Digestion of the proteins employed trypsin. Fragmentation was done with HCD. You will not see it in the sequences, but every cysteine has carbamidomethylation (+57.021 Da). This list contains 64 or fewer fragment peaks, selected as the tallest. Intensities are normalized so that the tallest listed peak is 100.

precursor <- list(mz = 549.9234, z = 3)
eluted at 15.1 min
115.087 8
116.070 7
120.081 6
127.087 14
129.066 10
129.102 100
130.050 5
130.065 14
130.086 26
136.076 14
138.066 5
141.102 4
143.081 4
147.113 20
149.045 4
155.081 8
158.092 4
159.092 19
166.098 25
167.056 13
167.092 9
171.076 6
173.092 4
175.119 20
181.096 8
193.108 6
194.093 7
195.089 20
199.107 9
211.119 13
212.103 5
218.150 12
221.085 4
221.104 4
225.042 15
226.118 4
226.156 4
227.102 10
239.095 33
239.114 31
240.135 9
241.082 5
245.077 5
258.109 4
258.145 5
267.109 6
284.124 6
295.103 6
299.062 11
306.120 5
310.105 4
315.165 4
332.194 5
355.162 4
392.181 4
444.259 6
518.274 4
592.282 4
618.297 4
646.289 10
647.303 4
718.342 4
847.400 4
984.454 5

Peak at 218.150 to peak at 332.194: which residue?
The gap equals 114.044 and corresponds to asparagine (N), which has a residue mass of 114.043.

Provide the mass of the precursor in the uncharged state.
With 1.00728 as the proton mass, (m/z − 1.00728) × 3 = 1646.748 Da.

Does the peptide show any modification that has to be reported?
The answer is no.

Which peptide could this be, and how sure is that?
HTPEGAAHEAEWNAK
Probability: 99%

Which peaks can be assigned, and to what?
129.102 y1-18, 130.086 y1-17, 147.113 y1, 159.092 imm W, 211.119 a2, 218.150 y2, 221.104 b2-18, 239.114 b2, 258.109 int. EGA, 284.124 int. PEG, 315.165 y3-17, 332.194 y3, 355.162 int. PEGA, 392.181 b8-18^2, 518.274 y4, 592.282 y11^2, 646.289 b7-18, 847.400 y7, 984.454 y8

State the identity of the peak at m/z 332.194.
m/z 332.194 is y3: the last 3 residues (NAK), charge 1+.

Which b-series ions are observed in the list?
b2.

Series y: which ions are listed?
y1, y2, y3, y4, y7, y8 and y11.